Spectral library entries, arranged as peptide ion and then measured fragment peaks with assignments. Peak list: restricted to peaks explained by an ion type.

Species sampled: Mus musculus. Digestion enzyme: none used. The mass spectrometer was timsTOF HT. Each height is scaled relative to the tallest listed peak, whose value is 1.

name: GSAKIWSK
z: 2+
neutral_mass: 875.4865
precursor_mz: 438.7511
peaks:
  234.141: 0.073  # y2
  287.171: 0.072  # int(SAK)
  326.180: 0.085  # b4-H2O
  331.203: 0.056  # y5++
  366.719: 0.082  # y6++
  387.203: 0.063  # int(IWS)
  401.232: 0.056  # y7-H2O++
  402.214: 0.071  # y3-H2O
  410.240: 0.432  # y7++
  420.227: 0.081  # y3
  429.746: 0.154  # precursor-H2O++
  457.276: 0.276  # b5
  499.302: 0.104  # int(AKIW)
  533.307: 1.000  # y4
  625.350: 0.083  # b6-H2O
  643.356: 0.149  # b6
  644.374: 0.186  # y5-NH3
  661.404: 0.530  # y5
  730.385: 0.077  # b7
  732.442: 0.204  # y6
Probability: 0.99